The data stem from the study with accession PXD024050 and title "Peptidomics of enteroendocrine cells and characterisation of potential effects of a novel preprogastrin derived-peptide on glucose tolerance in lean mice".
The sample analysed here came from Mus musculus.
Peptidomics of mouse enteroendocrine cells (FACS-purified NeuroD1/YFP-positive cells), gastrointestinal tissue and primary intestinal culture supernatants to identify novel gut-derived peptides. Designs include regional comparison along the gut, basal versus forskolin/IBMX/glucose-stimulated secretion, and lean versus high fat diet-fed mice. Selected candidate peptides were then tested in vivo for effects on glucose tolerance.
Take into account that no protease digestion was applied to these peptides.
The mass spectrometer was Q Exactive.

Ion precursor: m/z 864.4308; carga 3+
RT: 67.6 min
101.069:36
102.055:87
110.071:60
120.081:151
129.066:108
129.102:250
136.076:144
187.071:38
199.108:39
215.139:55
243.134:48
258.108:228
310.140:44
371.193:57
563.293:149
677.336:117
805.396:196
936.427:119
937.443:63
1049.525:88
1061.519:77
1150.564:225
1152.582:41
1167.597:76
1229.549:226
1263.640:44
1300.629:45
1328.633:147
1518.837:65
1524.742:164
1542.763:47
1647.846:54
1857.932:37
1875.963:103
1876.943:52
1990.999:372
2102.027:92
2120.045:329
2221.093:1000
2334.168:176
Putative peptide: AGELTEDEVERVITIMQNPRQY
Confidence: 99%
Modifications: none; Elemental formula: C110H179N31O39S; Monoisotopic mass: 2590.2697 Da; Intensity explained: 80%; Bond coverage: 14 of 21; Residues the ladder does not order: A1-G2, E8-V12, P19-R20, Q21-Y22
Fragment annotation:
a2 101.069
E immonium 102.055
b2 129.066
Y immonium 136.076
internal GE 187.071
internal LT 215.139
internal EL 243.134
b3 258.108
y2 310.140
b4 371.193
y4 563.293
y5 677.336
y6 805.396
y7 936.427
y8 1049.525
y9 1150.564
y19++ 1167.597
y10 1263.640
a12 1300.629
b12 1328.633
b14-H2O 1524.742
b14 1542.763
y15 1875.963
y16 1990.999
y17-H2O 2102.027
y17 2120.045
y18 2221.093
y19 2334.168